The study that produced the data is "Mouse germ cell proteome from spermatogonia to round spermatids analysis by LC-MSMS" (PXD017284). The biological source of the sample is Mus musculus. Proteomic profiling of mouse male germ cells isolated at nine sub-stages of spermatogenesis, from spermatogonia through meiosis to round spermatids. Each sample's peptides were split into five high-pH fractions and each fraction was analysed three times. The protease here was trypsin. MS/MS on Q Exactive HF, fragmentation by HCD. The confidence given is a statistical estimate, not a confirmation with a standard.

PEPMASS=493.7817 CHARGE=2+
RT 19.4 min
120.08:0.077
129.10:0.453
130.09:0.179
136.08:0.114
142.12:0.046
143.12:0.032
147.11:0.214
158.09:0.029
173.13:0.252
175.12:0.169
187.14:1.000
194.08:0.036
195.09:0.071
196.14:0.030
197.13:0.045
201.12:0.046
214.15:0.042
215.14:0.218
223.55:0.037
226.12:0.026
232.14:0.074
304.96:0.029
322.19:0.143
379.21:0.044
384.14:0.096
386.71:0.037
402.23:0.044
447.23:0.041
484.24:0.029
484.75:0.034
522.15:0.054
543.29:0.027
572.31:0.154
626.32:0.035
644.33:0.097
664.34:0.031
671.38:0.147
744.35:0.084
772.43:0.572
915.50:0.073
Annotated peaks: [(147.11, "y1"), (572.31, "y5"), (671.38, "y6"), (772.43, "y7"), (386.71, "y7++"), (215.14, "b2"), (129.10, "y1-H2O"), (130.09, "y1-NH3"), (197.13, "b2-H2O"), (187.14, "a2"), (173.13, "internal TV-CO"), (201.12, "internal TV")]
Hits: {"TITVGRPDK": 0.98}
Modifications: none | Formula: C42H75N13O14 | Calculated monoisotopic mass: 985.5556 Da | Precursor mass error: -6.9 ppm | Explained intensity: 67% | Backbone bonds with an ion: 4 of 8 | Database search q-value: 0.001 | Source protein: Splicing factor, arginine/serine-rich 19 (Scaf1, Q5U4C3) | Residues: 661-669 | Protein's organism: Mus musculus | Neutral mass: 985.549 Da | Residues whose order the peaks leave open: T1-I2, G5-D8